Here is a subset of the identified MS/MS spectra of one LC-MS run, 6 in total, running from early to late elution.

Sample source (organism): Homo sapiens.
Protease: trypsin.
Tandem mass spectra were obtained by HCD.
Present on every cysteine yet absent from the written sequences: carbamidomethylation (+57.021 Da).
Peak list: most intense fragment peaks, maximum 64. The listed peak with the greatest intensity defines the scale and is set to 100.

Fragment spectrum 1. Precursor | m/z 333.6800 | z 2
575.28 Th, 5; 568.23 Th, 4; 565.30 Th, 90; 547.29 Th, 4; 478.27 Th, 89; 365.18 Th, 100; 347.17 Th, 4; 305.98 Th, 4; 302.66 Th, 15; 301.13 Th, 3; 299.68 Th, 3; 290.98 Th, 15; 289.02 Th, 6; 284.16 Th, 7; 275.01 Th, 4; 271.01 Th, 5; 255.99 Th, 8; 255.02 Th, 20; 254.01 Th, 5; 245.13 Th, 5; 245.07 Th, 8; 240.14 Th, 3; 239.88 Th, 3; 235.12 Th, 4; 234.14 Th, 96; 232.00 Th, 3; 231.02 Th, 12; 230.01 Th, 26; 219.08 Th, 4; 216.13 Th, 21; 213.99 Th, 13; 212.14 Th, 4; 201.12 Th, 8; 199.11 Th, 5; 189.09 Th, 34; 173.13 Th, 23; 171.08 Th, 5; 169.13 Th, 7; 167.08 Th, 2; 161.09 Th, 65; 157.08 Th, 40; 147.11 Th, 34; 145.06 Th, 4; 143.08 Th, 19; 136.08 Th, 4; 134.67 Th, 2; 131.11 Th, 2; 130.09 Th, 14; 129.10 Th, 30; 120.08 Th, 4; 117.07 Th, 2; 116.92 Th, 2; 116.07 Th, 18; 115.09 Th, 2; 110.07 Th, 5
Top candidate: TSIMSK
Reliability: highly likely
Molecular formula: C27H51N7O10S | Neutral mass: 665.345 Da
What each peak is:
575.28 Th, 5 ?; 568.23 Th, 4 ?; 565.30 Th, 90 y5; 547.29 Th, 4 y5-H2O; 478.27 Th, 89 y4; 365.18 Th, 100 y3; 347.17 Th, 4 y3-H2O; 305.98 Th, 4 ?; 302.66 Th, 15 ?; 301.13 Th, 3 ?; 299.68 Th, 3 ?; 290.98 Th, 15 ?; 289.02 Th, 6 ?; 284.16 Th, 7 b3-H2O; 275.01 Th, 4 ?; 271.01 Th, 5 ?; 255.99 Th, 8 ?; 255.02 Th, 20 ?; 254.01 Th, 5 ?; 245.13 Th, 5 IM internal; 245.07 Th, 8 ?; 240.14 Th, 3 ?; 239.88 Th, 3 ?; 235.12 Th, 4 ?; 234.14 Th, 96 y2; 232.00 Th, 3 ?; 231.02 Th, 12 ?; 230.01 Th, 26 ?; 219.08 Th, 4 MS internal; 216.13 Th, 21 y2-H2O; 213.99 Th, 13 ?; 212.14 Th, 4 ?; 201.12 Th, 8 SI internal; 199.11 Th, 5 ?; 189.09 Th, 34 b2; 173.13 Th, 23 SI-CO internal; 171.08 Th, 5 b2-H2O; 169.13 Th, 7 ?; 167.08 Th, 2 ?; 161.09 Th, 65 a2; 157.08 Th, 40 ?; 147.11 Th, 34 y1; 145.06 Th, 4 ?; 143.08 Th, 19 ?; 136.08 Th, 4 ?; 134.67 Th, 2 ?; 131.11 Th, 2 ?; 130.09 Th, 14 y1-NH3; 129.10 Th, 30 y1-H2O; 120.08 Th, 4 ?; 117.07 Th, 2 ?; 116.92 Th, 2 ?; 116.07 Th, 18 ?; 115.09 Th, 2 ?; 110.07 Th, 5 ?

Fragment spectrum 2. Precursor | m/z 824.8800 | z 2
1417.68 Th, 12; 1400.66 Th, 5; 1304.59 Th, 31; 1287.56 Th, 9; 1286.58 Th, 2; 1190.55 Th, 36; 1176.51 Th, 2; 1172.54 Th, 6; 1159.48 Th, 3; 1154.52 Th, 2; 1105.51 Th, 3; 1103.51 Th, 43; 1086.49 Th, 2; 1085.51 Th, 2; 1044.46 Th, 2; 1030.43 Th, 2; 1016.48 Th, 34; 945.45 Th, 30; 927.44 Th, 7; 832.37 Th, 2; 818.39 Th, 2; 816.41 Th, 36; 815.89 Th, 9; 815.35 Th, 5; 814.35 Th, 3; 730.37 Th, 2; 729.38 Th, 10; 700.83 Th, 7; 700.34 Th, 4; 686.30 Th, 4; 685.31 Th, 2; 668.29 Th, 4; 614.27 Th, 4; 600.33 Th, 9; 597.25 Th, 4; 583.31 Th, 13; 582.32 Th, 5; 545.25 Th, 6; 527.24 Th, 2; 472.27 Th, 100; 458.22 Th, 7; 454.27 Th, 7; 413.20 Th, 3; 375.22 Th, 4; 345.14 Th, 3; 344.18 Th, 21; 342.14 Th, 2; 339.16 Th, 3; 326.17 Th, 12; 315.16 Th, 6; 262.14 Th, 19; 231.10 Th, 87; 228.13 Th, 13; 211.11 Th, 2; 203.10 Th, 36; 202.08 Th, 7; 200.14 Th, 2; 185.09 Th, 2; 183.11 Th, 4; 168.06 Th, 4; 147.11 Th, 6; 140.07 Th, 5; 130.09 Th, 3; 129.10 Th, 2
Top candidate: TELNSSAESEQPLDK selected as M+1
Reliability: highly likely
Molecular formula: C67H110N18O30 | Neutral mass: 1647.745 Da (M+1 peak)
What each peak is:
1417.68 Th, 12 y13; 1400.66 Th, 5 y13-NH3; 1304.59 Th, 31 y12; 1287.56 Th, 9 y12-NH3; 1286.58 Th, 2 y12-H2O; 1190.55 Th, 36 y11; 1176.51 Th, 2 ?; 1172.54 Th, 6 y11-H2O; 1159.48 Th, 3 ?; 1154.52 Th, 2 ?; 1105.51 Th, 3 ?; 1103.51 Th, 43 y10; 1086.49 Th, 2 y10-NH3; 1085.51 Th, 2 y10-H2O; 1044.46 Th, 2 ?; 1030.43 Th, 2 b10-H2O; 1016.48 Th, 34 y9; 945.45 Th, 30 y8; 927.44 Th, 7 y8-H2O; 832.37 Th, 2 b8; 818.39 Th, 2 ?; 816.41 Th, 36 y7; 815.89 Th, 9 ?; 815.35 Th, 5 b8-H2O iso1; 814.35 Th, 3 b8-H2O; 730.37 Th, 2 ?; 729.38 Th, 10 y6; 700.83 Th, 7 y13-NH3++; 700.34 Th, 4 y13-H2O++; 686.30 Th, 4 b7-NH3; 685.31 Th, 2 b7-H2O; 668.29 Th, 4 ?; 614.27 Th, 4 b6-H2O; 600.33 Th, 9 y5; 597.25 Th, 4 ?; 583.31 Th, 13 y5-NH3; 582.32 Th, 5 y5-H2O; 545.25 Th, 6 b5; 527.24 Th, 2 b5-H2O; 472.27 Th, 100 y4; 458.22 Th, 7 b4; 454.27 Th, 7 y4-H2O; 413.20 Th, 3 ?; 375.22 Th, 4 y3; 345.14 Th, 3 SEQ internal; 344.18 Th, 21 b3; 342.14 Th, 2 ?; 339.16 Th, 3 ?; 326.17 Th, 12 b3-H2O; 315.16 Th, 6 LNS internal; 262.14 Th, 19 y2; 231.10 Th, 87 b2; 228.13 Th, 13 LN internal; 211.11 Th, 2 ?; 203.10 Th, 36 a2; 202.08 Th, 7 NS internal; 200.14 Th, 2 LN-CO internal; 185.09 Th, 2 ?; 183.11 Th, 4 ?; 168.06 Th, 4 ?; 147.11 Th, 6 y1; 140.07 Th, 5 ?; 130.09 Th, 3 y1-NH3; 129.10 Th, 2 y1-H2O

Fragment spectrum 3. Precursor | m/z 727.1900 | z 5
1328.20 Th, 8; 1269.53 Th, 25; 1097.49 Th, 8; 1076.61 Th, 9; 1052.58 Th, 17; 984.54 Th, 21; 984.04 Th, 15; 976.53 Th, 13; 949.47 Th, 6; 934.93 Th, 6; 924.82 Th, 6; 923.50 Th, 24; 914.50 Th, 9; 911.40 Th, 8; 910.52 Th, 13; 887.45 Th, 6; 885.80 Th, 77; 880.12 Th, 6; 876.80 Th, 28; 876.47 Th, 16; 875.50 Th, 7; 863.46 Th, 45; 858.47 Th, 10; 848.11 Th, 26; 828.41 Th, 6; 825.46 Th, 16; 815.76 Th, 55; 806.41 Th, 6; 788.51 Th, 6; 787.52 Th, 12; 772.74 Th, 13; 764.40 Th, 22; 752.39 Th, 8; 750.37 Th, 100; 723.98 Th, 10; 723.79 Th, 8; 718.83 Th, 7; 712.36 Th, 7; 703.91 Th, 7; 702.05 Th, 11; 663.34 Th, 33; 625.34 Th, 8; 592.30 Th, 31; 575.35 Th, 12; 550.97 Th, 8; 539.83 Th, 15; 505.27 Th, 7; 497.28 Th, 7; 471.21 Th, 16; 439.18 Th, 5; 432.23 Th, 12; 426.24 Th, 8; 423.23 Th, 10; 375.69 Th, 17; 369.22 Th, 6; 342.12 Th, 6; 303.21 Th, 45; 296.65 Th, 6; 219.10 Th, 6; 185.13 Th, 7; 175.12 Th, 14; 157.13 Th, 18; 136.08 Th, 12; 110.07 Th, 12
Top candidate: RILYKLPGHAGSINEVAFHPDEPIIISASSDKR selected as M+1
Reliability: highly likely
Molecular formula: C163H260N46O48 | Neutral mass: 3630.914 Da (M+1 peak)
What each peak is:
1328.20 Th, 8 b24++; 1269.53 Th, 25 ?; 1097.49 Th, 8 ?; 1076.61 Th, 9 ?; 1052.58 Th, 17 b19++; 984.54 Th, 21 b18++ iso1; 984.04 Th, 15 b18++; 976.53 Th, 13 y9; 949.47 Th, 6 ?; 934.93 Th, 6 ?; 924.82 Th, 6 ?; 923.50 Th, 24 b25+++; 914.50 Th, 9 ?; 911.40 Th, 8 ?; 910.52 Th, 13 ?; 887.45 Th, 6 ?; 885.80 Th, 77 b24+++; 880.12 Th, 6 ?; 876.80 Th, 28 ?; 876.47 Th, 16 ?; 875.50 Th, 7 ?; 863.46 Th, 45 y8; 858.47 Th, 10 ?; 848.11 Th, 26 b23+++; 828.41 Th, 6 ?; 825.46 Th, 16 b15++; 815.76 Th, 55 b22+++; 806.41 Th, 6 ?; 788.51 Th, 6 ?; 787.52 Th, 12 b6; 772.74 Th, 13 b21+++; 764.40 Th, 22 y14++; 752.39 Th, 8 ?; 750.37 Th, 100 y7; 723.98 Th, 10 ?; 723.79 Th, 8 ?; 718.83 Th, 7 ?; 712.36 Th, 7 ?; 703.91 Th, 7 b13++; 702.05 Th, 11 b19+++; 663.34 Th, 33 y6; 625.34 Th, 8 ?; 592.30 Th, 31 y5; 575.35 Th, 12 b10++; 550.97 Th, 8 ?; 539.83 Th, 15 b9++; 505.27 Th, 7 y4; 497.28 Th, 7 ?; 471.21 Th, 16 ?; 439.18 Th, 5 ?; 432.23 Th, 12 y8++; 426.24 Th, 8 ?; 423.23 Th, 10 ?; 375.69 Th, 17 y7++; 369.22 Th, 6 ?; 342.12 Th, 6 ?; 303.21 Th, 45 y2; 296.65 Th, 6 y5++; 219.10 Th, 6 ?; 185.13 Th, 7 ?; 175.12 Th, 14 y1; 157.13 Th, 18 ?; 136.08 Th, 12 Y immonium; 110.07 Th, 12 H immonium

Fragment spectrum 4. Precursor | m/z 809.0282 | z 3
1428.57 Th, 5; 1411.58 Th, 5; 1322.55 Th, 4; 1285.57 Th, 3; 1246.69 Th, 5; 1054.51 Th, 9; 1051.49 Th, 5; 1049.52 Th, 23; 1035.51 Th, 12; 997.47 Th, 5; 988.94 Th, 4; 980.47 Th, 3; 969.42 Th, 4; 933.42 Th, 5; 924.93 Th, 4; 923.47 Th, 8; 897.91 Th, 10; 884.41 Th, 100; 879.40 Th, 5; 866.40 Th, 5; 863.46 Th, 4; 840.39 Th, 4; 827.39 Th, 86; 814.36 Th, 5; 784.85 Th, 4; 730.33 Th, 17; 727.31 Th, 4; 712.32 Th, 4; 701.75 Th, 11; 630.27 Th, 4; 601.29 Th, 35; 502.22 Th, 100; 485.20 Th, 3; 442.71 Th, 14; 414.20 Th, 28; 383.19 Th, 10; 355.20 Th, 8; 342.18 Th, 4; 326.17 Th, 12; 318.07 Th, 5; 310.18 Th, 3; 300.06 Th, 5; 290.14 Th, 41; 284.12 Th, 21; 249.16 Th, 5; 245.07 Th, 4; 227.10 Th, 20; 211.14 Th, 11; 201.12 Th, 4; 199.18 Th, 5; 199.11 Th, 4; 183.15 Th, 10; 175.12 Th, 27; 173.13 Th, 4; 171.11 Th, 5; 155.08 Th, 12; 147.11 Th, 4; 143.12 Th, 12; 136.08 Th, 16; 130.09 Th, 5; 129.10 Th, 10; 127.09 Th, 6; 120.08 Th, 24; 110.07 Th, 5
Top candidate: GLFDFM[+15.9949]LEDEASGIGPEVPDDR
Reliability: almost certain
Molecular formula: C105H157N25O39S | Neutral mass: 2424.063 Da
What each peak is:
1428.57 Th, 5 ?; 1411.58 Th, 5 ?; 1322.55 Th, 4 ?; 1285.57 Th, 3 ?; 1246.69 Th, 5 ?; 1054.51 Th, 9 y10; 1051.49 Th, 5 ?; 1049.52 Th, 23 ?; 1035.51 Th, 12 ?; 997.47 Th, 5 ?; 988.94 Th, 4 ?; 980.47 Th, 3 ?; 969.42 Th, 4 ?; 933.42 Th, 5 ?; 924.93 Th, 4 ?; 923.47 Th, 8 ?; 897.91 Th, 10 ?; 884.41 Th, 100 y8; 879.40 Th, 5 ?; 866.40 Th, 5 y8-H2O; 863.46 Th, 4 ?; 840.39 Th, 4 b7; 827.39 Th, 86 y7; 814.36 Th, 5 ?; 784.85 Th, 4 ?; 730.33 Th, 17 y6; 727.31 Th, 4 b6; 712.32 Th, 4 y6-H2O; 701.75 Th, 11 ?; 630.27 Th, 4 ?; 601.29 Th, 35 y5; 502.22 Th, 100 y4; 485.20 Th, 3 y4-NH3; 442.71 Th, 14 y8++; 414.20 Th, 28 y7++; 383.19 Th, 10 GPEV internal; 355.20 Th, 8 ?; 342.18 Th, 4 ?; 326.17 Th, 12 PEV internal; 318.07 Th, 5 ?; 310.18 Th, 3 ?; 300.06 Th, 5 ?; 290.14 Th, 41 y2; 284.12 Th, 21 GPE internal; 249.16 Th, 5 ?; 245.07 Th, 4 ED internal; 227.10 Th, 20 PE internal; 211.14 Th, 11 ?; 201.12 Th, 4 ?; 199.18 Th, 5 ?; 199.11 Th, 4 PE-CO internal; 183.15 Th, 10 ?; 175.12 Th, 27 y1; 173.13 Th, 4 ?; 171.11 Th, 5 b2; 155.08 Th, 12 GP internal; 147.11 Th, 4 ?; 143.12 Th, 12 a2; 136.08 Th, 16 ?; 130.09 Th, 5 ?; 129.10 Th, 10 ?; 127.09 Th, 6 GP-CO internal; 120.08 Th, 24 F immonium; 110.07 Th, 5 ?

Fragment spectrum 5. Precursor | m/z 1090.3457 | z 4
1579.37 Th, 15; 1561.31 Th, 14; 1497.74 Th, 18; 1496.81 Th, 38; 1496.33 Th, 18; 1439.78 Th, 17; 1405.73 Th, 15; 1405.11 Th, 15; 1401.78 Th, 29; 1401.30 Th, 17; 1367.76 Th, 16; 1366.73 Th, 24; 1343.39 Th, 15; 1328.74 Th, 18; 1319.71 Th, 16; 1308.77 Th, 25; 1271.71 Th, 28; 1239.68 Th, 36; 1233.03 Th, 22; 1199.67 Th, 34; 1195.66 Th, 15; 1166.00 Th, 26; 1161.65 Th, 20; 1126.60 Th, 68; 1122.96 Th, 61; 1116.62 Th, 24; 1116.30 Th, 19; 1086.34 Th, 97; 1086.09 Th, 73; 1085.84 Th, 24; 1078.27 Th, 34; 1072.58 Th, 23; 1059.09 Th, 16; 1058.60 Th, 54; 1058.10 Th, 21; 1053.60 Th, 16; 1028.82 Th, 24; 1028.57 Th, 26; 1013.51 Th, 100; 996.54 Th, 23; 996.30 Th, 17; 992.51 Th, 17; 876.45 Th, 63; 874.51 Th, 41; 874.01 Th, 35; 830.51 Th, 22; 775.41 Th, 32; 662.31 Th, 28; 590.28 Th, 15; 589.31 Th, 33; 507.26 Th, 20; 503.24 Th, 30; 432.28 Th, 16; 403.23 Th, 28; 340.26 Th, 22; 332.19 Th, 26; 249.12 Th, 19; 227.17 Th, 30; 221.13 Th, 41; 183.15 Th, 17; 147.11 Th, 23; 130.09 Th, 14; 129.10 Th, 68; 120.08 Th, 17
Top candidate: TFEGNLTTKPINGAIFIFNPRTGQLFLKIIHTSVWAGQK
Reliability: highly likely
Molecular formula: C204H317N53O53 | Neutral mass: 4357.354 Da
What each peak is:
1579.37 Th, 15 ?; 1561.31 Th, 14 ?; 1497.74 Th, 18 ?; 1496.81 Th, 38 ?; 1496.33 Th, 18 ?; 1439.78 Th, 17 b26++; 1405.73 Th, 15 ?; 1405.11 Th, 15 ?; 1401.78 Th, 29 ?; 1401.30 Th, 17 ?; 1367.76 Th, 16 ?; 1366.73 Th, 24 ?; 1343.39 Th, 15 ?; 1328.74 Th, 18 ?; 1319.71 Th, 16 ?; 1308.77 Th, 25 ?; 1271.71 Th, 28 ?; 1239.68 Th, 36 y11; 1233.03 Th, 22 y33+++; 1199.67 Th, 34 ?; 1195.66 Th, 15 ?; 1166.00 Th, 26 ?; 1161.65 Th, 20 b31+++; 1126.60 Th, 68 y10; 1122.96 Th, 61 y30+++; 1116.62 Th, 24 ?; 1116.30 Th, 19 ?; 1086.34 Th, 97 precursor-NH3++++ iso1; 1086.09 Th, 73 precursor-NH3++++; 1085.84 Th, 24 precursor-H2O++++; 1078.27 Th, 34 b29+++; 1072.58 Th, 23 ?; 1059.09 Th, 16 ?; 1058.60 Th, 54 ?; 1058.10 Th, 21 ?; 1053.60 Th, 16 ?; 1028.82 Th, 24 ?; 1028.57 Th, 26 ?; 1013.51 Th, 100 y9; 996.54 Th, 23 ?; 996.30 Th, 17 ?; 992.51 Th, 17 b9; 876.45 Th, 63 y8; 874.51 Th, 41 ?; 874.01 Th, 35 ?; 830.51 Th, 22 ?; 775.41 Th, 32 y7; 662.31 Th, 28 b6; 590.28 Th, 15 ?; 589.31 Th, 33 y5; 507.26 Th, 20 y9++; 503.24 Th, 30 ?; 432.28 Th, 16 ?; 403.23 Th, 28 y4; 340.26 Th, 22 ?; 332.19 Th, 26 y3; 249.12 Th, 19 b2; 227.17 Th, 30 II internal; 221.13 Th, 41 a2; 183.15 Th, 17 ?; 147.11 Th, 23 y1; 130.09 Th, 14 y1-NH3; 129.10 Th, 68 y1-H2O; 120.08 Th, 17 F immonium

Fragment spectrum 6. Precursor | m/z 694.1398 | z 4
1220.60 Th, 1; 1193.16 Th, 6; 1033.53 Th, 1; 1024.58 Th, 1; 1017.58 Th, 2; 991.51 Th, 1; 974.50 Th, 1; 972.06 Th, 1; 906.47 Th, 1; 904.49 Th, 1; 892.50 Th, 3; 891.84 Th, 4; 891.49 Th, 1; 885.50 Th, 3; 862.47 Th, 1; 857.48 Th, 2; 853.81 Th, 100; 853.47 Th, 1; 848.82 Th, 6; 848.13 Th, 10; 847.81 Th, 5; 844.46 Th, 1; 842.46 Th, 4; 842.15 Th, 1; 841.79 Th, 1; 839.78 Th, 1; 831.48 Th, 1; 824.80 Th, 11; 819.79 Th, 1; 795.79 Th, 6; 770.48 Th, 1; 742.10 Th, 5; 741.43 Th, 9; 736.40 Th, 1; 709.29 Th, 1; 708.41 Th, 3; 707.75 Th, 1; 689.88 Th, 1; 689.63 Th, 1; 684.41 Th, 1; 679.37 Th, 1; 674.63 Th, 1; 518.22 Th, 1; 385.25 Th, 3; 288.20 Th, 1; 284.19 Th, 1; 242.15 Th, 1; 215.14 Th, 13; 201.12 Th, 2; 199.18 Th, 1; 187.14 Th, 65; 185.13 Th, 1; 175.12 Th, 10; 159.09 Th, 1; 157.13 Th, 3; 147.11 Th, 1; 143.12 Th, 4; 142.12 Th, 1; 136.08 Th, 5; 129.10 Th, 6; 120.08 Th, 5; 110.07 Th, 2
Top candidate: TISSYTAFSRLILILRALHVNNDR
Reliability: highly likely
Molecular formula: C124H205N37O35 | Neutral mass: 2772.530 Da
What each peak is:
1220.60 Th, 1 ?; 1193.16 Th, 6 ?; 1033.53 Th, 1 ?; 1024.58 Th, 1 ?; 1017.58 Th, 2 ?; 991.51 Th, 1 ?; 974.50 Th, 1 ?; 972.06 Th, 1 ?; 906.47 Th, 1 ?; 904.49 Th, 1 ?; 892.50 Th, 3 ?; 891.84 Th, 4 ?; 891.49 Th, 1 y23+++; 885.50 Th, 3 ?; 862.47 Th, 1 ?; 857.48 Th, 2 ?; 853.81 Th, 100 y22+++; 853.47 Th, 1 ?; 848.82 Th, 6 ?; 848.13 Th, 10 ?; 847.81 Th, 5 ?; 844.46 Th, 1 ?; 842.46 Th, 4 ?; 842.15 Th, 1 ?; 841.79 Th, 1 ?; 839.78 Th, 1 ?; 831.48 Th, 1 b15-H2O++; 824.80 Th, 11 y21+++; 819.79 Th, 1 ?; 795.79 Th, 6 y20+++; 770.48 Th, 1 ?; 742.10 Th, 5 ?; 741.43 Th, 9 y19+++; 736.40 Th, 1 ?; 709.29 Th, 1 ?; 708.41 Th, 3 y12-H2O++; 707.75 Th, 1 y18+++; 689.88 Th, 1 precursor-NH3++++; 689.63 Th, 1 precursor-H2O++++; 684.41 Th, 1 ?; 679.37 Th, 1 ?; 674.63 Th, 1 ?; 518.22 Th, 1 ?; 385.25 Th, 3 ?; 288.20 Th, 1 ?; 284.19 Th, 1 ?; 242.15 Th, 1 ?; 215.14 Th, 13 b2; 201.12 Th, 2 IS internal; 199.18 Th, 1 ?; 187.14 Th, 65 a2; 185.13 Th, 1 AL internal; 175.12 Th, 10 y1; 159.09 Th, 1 ?; 157.13 Th, 3 AL-CO internal; 147.11 Th, 1 ?; 143.12 Th, 4 ?; 142.12 Th, 1 ?; 136.08 Th, 5 Y immonium; 129.10 Th, 6 ?; 120.08 Th, 5 F immonium; 110.07 Th, 2 H immonium